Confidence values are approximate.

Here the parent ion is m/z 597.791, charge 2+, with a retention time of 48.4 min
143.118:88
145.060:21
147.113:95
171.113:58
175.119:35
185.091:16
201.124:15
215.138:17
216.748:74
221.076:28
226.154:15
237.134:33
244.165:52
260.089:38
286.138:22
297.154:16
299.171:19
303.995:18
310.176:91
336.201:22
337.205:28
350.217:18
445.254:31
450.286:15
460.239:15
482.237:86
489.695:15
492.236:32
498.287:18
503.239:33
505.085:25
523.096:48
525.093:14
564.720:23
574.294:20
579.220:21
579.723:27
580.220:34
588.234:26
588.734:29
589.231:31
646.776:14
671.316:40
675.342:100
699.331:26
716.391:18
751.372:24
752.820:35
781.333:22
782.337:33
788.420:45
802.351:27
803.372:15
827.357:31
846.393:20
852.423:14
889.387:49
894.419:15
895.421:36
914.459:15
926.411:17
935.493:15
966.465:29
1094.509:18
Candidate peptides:
1. SGDFLTEGGGVR (confidence 99%)
Mods: none
Chemical formula: C50H79N15O19
Matched intensity: 15%
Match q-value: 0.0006
Protein: Fibrinogen alpha chain (FGA, P02672)
Residues: 27-38
Species: Bos taurus
Termini: one end was not made by the enzyme
Ions assigned: 675.342 y7; 788.420 y8; 260.089 b3; 175.119 y1; 445.254 y5; 145.060 b2; 574.294 y6; 935.493 y9

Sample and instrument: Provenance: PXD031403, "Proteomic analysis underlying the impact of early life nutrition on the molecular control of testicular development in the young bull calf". The biological material was derived from Bos taurus. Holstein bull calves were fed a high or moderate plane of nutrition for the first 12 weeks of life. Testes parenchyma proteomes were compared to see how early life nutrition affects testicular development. Experimental condition: material: testes parenchyma. Cleavage enzyme: trypsin. Setup: Q Exactive, HCD.